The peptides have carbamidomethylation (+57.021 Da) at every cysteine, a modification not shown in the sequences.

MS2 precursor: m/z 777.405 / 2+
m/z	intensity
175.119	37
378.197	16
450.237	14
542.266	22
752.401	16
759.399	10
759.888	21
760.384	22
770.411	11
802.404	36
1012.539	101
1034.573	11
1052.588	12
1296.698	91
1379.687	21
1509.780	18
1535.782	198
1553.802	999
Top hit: QEQRPLPNVSTER [90%]
Modifications: none; Chemical formula: C64H108N22O23; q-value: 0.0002; Neutral mass: 1552.795 Da; Order not shown by the fragments: Q1-E2, Q3-R4, P5-L6, P7-E12
Annotation: 175.119 y1 | 542.266 b4 | 752.401 b6 | 802.404 y7 | 1012.539 y9 | 1296.698 y11 | 1379.687 b12 | 1553.802 prec

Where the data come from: For digestion, trypsin was used. The mass spectrometer used for acquisition was Orbitrap Fusion Lumos.